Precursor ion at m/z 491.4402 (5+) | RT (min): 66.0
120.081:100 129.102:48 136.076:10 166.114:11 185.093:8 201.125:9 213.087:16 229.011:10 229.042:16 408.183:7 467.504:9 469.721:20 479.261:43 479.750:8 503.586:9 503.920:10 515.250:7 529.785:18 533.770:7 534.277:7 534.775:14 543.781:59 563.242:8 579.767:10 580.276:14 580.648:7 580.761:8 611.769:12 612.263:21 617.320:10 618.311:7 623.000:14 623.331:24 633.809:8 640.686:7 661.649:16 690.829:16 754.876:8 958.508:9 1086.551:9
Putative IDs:
* KDDIENMVKNAEKYAEEDRR, 90%
Mods: none
Backbone bonds with an ion: 7 of 19
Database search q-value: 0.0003
Protein: Stress-70 protein, mitochondrial (HSPA9, P38646)
Residues: 555-574
Species: Homo sapiens
Residues whose order the peaks leave open: K1-E5, N6-V8, A11-E12, Y14-D18
Marked peaks:
Y immonium	136.076
y2++	166.114
y7++	469.721
y12+++	503.586
y12+++ M+1	503.920
y8++	533.770
y8++ M+1	534.277
y15+++	618.311
y10++	633.809
y11++	690.829
y12++	754.876

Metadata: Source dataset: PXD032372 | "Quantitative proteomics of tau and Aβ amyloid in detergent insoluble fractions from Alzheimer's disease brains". Species of origin: Homo sapiens. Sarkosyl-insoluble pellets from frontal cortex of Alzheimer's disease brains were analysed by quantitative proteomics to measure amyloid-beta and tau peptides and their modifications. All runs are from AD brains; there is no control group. The sample: material: frontal cortex; clinical group: Alzheimer's disease. Enzymatic digestion was performed using Lys-N. The measurements used Orbitrap Eclipse as the mass spectrometer and HCD for fragmentation.